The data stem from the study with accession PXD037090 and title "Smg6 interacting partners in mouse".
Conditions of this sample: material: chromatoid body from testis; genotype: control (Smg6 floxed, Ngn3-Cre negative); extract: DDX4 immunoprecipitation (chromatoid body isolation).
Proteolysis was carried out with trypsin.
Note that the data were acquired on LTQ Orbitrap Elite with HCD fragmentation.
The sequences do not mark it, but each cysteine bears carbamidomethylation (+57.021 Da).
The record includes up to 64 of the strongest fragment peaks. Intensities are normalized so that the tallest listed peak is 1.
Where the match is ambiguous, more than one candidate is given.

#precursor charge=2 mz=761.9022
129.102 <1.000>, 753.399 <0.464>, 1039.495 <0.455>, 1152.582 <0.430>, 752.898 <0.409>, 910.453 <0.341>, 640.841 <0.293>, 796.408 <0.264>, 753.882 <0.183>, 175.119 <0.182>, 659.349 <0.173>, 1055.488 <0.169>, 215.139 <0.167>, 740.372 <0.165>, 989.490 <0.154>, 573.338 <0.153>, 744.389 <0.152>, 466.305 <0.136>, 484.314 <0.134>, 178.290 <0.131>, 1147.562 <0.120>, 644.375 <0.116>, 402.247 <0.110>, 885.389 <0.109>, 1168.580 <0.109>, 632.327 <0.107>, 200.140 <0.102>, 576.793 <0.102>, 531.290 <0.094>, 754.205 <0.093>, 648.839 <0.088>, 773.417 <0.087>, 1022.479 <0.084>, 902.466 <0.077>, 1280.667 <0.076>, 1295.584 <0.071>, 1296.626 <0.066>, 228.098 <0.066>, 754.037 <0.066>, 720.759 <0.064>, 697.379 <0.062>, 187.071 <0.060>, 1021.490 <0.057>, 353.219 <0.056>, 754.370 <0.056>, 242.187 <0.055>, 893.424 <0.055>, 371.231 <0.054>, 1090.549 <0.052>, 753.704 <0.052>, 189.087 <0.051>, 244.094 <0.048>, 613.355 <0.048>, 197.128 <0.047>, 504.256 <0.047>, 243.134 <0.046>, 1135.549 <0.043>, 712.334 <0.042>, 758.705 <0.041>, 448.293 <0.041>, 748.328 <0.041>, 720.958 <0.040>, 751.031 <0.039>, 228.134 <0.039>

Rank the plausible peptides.
ELKLENHQENLR
Assignment confidence: confident

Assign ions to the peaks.
  175.119 y1
  402.247 y3
  531.290 y4
  659.349 y5
  796.408 y6
  910.453 y7
  1039.495 y8
  1152.582 y9
  576.793 y9²⁺
  1280.667 y10
  640.841 y10²⁺
  697.379 y11²⁺
  243.134 b2
  371.231 b3
  484.314 b4
  613.355 b5
  893.424 y7-NH3
  1021.490 y8-H2O
  1135.549 y9-NH3
  632.327 y10-NH3²⁺
  353.219 b3-H2O
  466.305 b4-H2O
  215.139 a2
  752.898 p-H2O²⁺
  200.140 internal NL-CO
  228.134 internal NL
  242.187 internal LK
  244.094 internal EN
  753.399 p-H2O²⁺ isotope
Probably mixed in: STGEGTSEEAPLSTR, 2+, precursor 761.36. Ions: b2 189.087, y5 573.338, y6 644.375, y7 773.417, y8 902.466, y9 989.490, y11 1147.562